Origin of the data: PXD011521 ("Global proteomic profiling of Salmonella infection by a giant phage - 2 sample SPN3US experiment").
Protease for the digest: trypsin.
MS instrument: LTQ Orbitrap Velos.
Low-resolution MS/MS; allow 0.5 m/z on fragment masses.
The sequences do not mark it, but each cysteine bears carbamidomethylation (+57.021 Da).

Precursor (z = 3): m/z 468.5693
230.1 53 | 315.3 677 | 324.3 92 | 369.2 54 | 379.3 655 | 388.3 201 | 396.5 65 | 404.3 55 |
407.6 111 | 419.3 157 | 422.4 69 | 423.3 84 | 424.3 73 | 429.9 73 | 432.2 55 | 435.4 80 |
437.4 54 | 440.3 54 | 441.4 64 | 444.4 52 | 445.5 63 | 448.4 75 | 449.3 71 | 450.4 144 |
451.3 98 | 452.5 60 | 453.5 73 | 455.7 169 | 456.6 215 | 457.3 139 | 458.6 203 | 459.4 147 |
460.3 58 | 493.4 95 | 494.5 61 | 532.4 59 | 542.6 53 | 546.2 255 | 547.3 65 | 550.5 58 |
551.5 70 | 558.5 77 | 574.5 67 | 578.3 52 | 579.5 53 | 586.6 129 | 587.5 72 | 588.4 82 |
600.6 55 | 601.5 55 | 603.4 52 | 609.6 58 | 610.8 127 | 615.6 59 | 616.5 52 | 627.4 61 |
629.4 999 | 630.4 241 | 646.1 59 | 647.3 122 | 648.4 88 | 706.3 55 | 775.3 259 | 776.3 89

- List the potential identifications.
  FGDPETQPIMLR
Reliability: 99%

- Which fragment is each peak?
  b6-H2O^2 or y5^2 (315.3) | b6^2 (324.3) | y6^2 (379.3) | b7^2 (388.3) | y3 (419.3) | b9^2 (493.4) | y4 (532.4) | b5 (546.2) | b5+i (547.3) | y5 (629.4) | y5+i (630.4) | b6 (647.3) | b7 (775.3) | b7+i (776.3)

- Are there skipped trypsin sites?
  The peptide contains none.